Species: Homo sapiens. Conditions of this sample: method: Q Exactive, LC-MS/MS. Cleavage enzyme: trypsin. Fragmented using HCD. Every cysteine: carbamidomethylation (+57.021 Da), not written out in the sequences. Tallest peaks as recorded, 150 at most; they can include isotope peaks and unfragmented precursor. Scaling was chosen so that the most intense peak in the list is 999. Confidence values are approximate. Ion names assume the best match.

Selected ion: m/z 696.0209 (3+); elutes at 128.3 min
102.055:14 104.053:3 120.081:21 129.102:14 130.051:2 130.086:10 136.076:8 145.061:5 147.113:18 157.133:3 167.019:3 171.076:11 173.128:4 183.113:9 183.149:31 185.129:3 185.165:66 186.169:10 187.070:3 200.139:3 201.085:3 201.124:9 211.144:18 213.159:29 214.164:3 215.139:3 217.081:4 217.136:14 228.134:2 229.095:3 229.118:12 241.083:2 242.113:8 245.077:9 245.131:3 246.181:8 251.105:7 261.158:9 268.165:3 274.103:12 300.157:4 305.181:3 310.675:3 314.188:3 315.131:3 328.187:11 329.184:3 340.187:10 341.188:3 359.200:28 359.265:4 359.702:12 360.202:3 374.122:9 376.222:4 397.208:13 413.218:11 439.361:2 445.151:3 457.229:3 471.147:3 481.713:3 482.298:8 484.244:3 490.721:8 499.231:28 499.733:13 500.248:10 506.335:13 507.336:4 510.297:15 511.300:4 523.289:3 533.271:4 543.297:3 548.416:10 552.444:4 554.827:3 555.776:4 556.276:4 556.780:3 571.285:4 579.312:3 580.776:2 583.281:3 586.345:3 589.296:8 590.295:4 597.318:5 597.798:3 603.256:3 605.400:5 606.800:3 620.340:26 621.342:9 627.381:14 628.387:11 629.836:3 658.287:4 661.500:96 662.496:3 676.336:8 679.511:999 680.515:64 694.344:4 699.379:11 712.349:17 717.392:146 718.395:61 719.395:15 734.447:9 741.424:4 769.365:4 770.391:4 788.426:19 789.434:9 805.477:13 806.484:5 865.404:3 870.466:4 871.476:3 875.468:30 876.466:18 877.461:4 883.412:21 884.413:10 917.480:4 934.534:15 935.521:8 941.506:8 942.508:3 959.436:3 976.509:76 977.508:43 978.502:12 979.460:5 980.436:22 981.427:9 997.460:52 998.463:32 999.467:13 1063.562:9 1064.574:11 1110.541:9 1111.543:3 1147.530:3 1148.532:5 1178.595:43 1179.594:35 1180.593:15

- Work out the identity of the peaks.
  - 102.055: Imm-E
- 120.081: Imm-F
- 129.102: y1-H2O
- 130.086: y1-NH3
- 147.113: y1
- 183.149: a2
- 200.139: y2-H2O
- 201.124: y2-NH3
- 211.144: b2
- 300.157: int(LEG)
- 305.181: y3
- 310.675: y6++
- 329.184: int(NIT)
- 340.187: b3
- 341.188: b3 isotope
- 359.200: y7++
- 359.702: y7++ isotope
- 360.202: y7++ 2nd isotope
- 376.222: y4
- 397.208: b4
- 413.218: int(APPF)
- 482.298: a5
- 500.248: int(PPFAS)
- 510.297: b5
- 511.300: b5 isotope
- 523.289: y5
- 571.285: int(PPFASA)
- 579.312: b6-H2O
- 597.318: b6
- 620.340: y6
- 621.342: y6 isotope
- 694.344: b7-H2O
- 699.379: y7-H2O
- 712.349: b7
- 717.392: y7
- 718.395: y7 isotope
- 719.395: y7 2nd isotope
- 769.365: b8
- 788.426: y8
- 789.434: y8 isotope
- 865.404: b9-H2O
- 875.468: y9
- 876.466: y9 isotope
- 883.412: b9
- 884.413: b9 isotope
- 976.509: y10
- 977.508: y10 isotope
- 978.502: y10 2nd isotope
- 980.436: b10-NH3
- 997.460: b10
- 998.463: b10 isotope
- 999.467: b10 2nd isotope
- 1110.541: b11
- 1111.543: b11 isotope

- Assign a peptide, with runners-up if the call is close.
  1. PLEGLSN[+0.9840]GNNITSAPPFASAK (firm)

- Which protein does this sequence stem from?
  Nuclear pore complex protein Nup50 (NUP50, Q9UKX7), residues 84 to 104.

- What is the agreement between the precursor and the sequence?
  The theoretical m/z is 696.0199, which gives an error of +1.4 ppm.

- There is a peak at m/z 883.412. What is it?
  m/z 883.412: b9, the first 9 residues (PLEGLSNGN), charge 1+.

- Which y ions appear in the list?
  y1, y3, y4, y5, y6, y7, y8, y9 and y10.